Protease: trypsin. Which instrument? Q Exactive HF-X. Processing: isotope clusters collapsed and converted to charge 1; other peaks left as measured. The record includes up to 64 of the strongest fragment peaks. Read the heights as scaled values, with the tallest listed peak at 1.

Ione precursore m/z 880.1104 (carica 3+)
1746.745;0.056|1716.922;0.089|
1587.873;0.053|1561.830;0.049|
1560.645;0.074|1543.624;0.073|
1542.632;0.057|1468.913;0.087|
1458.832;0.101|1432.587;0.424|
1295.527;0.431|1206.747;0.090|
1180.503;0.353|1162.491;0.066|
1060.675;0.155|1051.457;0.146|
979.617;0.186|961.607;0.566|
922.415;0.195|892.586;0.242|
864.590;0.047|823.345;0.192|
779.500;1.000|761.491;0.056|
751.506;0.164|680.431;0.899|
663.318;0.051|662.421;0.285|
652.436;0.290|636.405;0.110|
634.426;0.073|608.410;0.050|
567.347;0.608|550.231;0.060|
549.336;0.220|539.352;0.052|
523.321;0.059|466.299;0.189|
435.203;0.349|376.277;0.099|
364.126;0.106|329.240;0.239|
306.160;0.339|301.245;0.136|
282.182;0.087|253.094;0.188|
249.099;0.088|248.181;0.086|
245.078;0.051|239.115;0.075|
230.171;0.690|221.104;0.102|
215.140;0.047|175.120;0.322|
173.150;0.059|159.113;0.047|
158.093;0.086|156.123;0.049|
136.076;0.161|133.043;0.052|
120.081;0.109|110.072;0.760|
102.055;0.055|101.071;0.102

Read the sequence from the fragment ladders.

The precursor at m/z 880.1104, charge 3+, has a neutral mass of 2637.309 Da.

We read the y series from the C-terminus, starting from water plus a proton (19.018):
y1 175.120: +156.102 = R
y2 306.160: +131.040 = M
y3 435.203: +129.043 = E
y4 550.231: +115.028 = D
y5 663.318: +113.087 = L/I
y6 823.345: +160.027 = C(+57.02)
y7 922.415: +99.070 = V
y8 1051.457: +129.042 = E
y9 1180.503: +129.046 = E
y10 1295.527: +115.024 = D
y11 1432.587: +137.060 = H
y12 1560.645: +128.058 = Q
y14 1746.745: +186.100 = a gap that fits S + V (order open)
Between the last y ion and the whole peptide (MH+): 891.57 = a gap, not read here

b-ion ladder, read starting at the N-terminus, from a single proton (1.007):
b1 329.240: +328.233 = V with the terminal +229.16
b2 466.299: +137.059 = H
b3 567.347: +101.048 = T
b4 680.431: +113.084 = L/I
b5 779.500: +99.069 = V
b6 892.586: +113.086 = L/I
b7 979.617: +87.031 = S
b9 1206.747: +227.130 = a gap that fits A + R, or L/I + N, or Q + V (order open)
b11 1458.832: +252.085 = a gap that fits D + H (order open)
b12 1587.873: +129.041 = E
b13 1716.922: +129.049 = E

From b 979.617, y 1560.645 and the neutral mass: 99.06 = V

The matched peptide reads (tmt)-VHTIVISVQHDEEVC(cam)LDEMR and has a calculated mass of 2637.309 Da. Telling L from I takes more than these masses.

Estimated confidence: almost certain, 99%
Annotation: [(101.071, "imm Q"), (102.055, "imm E"), (110.072, "imm H"), (133.043, "imm C(cam)"), (158.093, "y(1)-NH3"), (175.120, "y(1)"), (215.140, "internal TI"), (221.104, "internal HT-H2O"), (230.171, "tag ion"), (239.115, "internal HT"), (245.078, "internal DE"), (253.094, "internal HD"), (301.245, "a(1)"), (306.160, "y(2)"), (329.240, "b(1)"), (435.203, "y(3)"), (466.299, "b(2)"), (539.352, "a(3)"), (549.336, "b(3)-H2O"), (550.231, "y(4)"), (567.347, "b(3)"), (652.436, "a(4)"), (662.421, "b(4)-H2O"), (663.318, "y(5)"), (680.431, "b(4)"), (751.506, "a(5)"), (761.491, "b(5)-H2O"), (779.500, "b(5)"), (823.345, "y(6)"), (864.590, "a(6)"), (892.586, "b(6)"), (922.415, "y(7)"), (961.607, "b(7)-H2O"), (979.617, "b(7)"), (1051.457, "y(8)"), (1060.675, "b(8)-H2O"), (1162.491, "y(9)-H2O"), (1180.503, "y(9)"), (1206.747, "b(9)"), (1295.527, "y(10)"), (1432.587, "y(11)"), (1458.832, "b(11)"), (1542.632, "y(12)-H2O"), (1543.624, "y(12)-NH3"), (1560.645, "y(12)"), (1587.873, "b(12)"), (1716.922, "b(13)"), (1746.745, "y(14)")]